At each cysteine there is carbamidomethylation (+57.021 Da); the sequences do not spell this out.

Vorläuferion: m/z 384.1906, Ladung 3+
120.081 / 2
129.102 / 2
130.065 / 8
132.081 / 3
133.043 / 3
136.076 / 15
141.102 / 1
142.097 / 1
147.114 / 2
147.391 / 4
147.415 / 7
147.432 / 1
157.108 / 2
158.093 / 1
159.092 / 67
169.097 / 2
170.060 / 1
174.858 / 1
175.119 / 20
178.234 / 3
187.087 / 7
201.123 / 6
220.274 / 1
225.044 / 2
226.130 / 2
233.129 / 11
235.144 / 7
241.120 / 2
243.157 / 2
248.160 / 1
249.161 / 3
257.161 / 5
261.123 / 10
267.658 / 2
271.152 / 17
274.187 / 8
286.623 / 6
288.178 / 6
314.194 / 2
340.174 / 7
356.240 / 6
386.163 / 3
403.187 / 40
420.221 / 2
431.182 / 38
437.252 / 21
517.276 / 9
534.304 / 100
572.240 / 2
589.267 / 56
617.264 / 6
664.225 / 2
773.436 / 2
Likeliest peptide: RNCWPYVR
P(correct): 99%
Alternative assignments: none in contention
PTMs: only the fixed ones
Elemental formula: C51H75N17O12S
Error: -0.2 ppm
Matched intensity: 80%
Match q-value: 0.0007
From protein: Large ribosomal subunit protein uL2 (RpL8, Q95V39)
Organism: Spodoptera frugiperda
Ion assignments:
534.30 y(4)
159.09 immonium W
589.27 a(4)
403.19 a(3)
431.18 b(3)
437.25 y(3)
175.12 y(1)
271.15 b(2)
136.08 immonium Y
233.13 int(PY-CO)
261.12 int(PY)
517.28 y(4)-NH3
274.19 y(2)
617.26 b(4)
257.16 y(2)-NH3
133.04 immonium C(cam)
267.66 y(4)²⁺
420.22 y(3)-NH3
243.16 a(2)
157.11 y(1)-H2O
158.09 y(1)-NH3

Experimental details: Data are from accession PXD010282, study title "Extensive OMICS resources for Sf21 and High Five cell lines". The study covers Spodoptera frugiperda and Trichoplusia ni. Sample details: strain: High Five; material: cells; extract: tryptic peptides, high pH reversed-phase prefractionated; method: MaxQuant Andromeda peak list, HCD FTMS. Cleavage enzyme: trypsin. Charge deconvolution was applied to those fragments whose charge was readable.